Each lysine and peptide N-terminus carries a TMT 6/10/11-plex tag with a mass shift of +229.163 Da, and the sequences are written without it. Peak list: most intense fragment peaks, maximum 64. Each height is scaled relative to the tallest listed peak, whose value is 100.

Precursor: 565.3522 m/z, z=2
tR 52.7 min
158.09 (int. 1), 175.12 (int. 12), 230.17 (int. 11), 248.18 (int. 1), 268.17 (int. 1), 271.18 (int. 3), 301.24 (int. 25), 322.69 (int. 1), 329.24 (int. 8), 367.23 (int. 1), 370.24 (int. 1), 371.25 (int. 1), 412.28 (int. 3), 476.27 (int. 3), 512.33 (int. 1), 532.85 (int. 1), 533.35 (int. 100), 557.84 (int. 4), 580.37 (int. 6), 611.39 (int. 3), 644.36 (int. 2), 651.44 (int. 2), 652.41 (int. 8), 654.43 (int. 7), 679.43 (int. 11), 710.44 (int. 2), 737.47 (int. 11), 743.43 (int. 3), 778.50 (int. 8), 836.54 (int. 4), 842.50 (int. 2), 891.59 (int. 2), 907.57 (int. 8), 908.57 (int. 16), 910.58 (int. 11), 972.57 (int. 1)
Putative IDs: {"VM[Oxidation]PAVVIR": 0.99}
Calculated monoisotopic mass: 1128.6892 Da
Intensity explained: 77%
Bond coverage: 6 of 7
Measured neutral mass: 1128.690 Da
Matched peaks: y1 (175.12) | y6 (654.43) | b1 (329.24) | b2 (476.27) | b4 (644.36) | b5 (743.43) | b6 (842.50) | y1-17 (158.09) | y2-17 (271.18) | y3-17 (370.24) | y7-64 (737.47) | b2-64 (412.28) | b4-64 (580.37) | b5-64 (679.43) | b6-64 (778.50) | b7-64 (891.59) | a1 (301.24) | precursor-64^2 (533.35) | int. PAV (268.17) | int. PAVV (367.23) | cleaved tag (230.17)

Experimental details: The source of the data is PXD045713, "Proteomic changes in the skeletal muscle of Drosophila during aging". This sample is of Drosophila melanogaster origin. The sample: run type: fraction series; strain: w1118; material: thorax (skeletal muscle), male; mixed conditions: age 1 week and 8 weeks; fraction: 7. Digestion was done with trypsin. MS instrument: Orbitrap Fusion | fragmentation: HCD.